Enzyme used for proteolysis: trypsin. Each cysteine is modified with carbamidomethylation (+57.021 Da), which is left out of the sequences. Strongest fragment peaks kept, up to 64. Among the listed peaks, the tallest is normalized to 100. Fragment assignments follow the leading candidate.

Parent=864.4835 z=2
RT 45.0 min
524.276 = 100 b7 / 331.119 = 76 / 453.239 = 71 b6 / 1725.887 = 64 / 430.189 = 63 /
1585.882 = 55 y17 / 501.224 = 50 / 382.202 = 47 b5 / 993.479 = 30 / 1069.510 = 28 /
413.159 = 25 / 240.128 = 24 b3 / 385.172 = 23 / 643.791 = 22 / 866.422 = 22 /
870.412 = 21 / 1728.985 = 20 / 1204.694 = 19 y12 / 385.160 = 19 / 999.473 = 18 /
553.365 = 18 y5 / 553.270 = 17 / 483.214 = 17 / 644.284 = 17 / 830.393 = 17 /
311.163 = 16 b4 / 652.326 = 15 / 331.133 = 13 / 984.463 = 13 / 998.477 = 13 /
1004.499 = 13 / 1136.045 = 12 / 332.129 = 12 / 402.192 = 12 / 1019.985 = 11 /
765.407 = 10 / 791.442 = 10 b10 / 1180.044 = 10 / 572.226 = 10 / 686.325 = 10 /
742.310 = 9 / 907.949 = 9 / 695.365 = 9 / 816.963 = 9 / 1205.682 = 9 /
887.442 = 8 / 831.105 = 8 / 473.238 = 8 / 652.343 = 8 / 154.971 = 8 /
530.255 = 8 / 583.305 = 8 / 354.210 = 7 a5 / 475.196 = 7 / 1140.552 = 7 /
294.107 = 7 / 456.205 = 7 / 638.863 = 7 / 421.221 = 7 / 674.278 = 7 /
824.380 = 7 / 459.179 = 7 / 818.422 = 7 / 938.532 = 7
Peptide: AAPAAAAPVAPTADPVIPK
Posterior probability: 30%
Observed mass: 1726.952 Da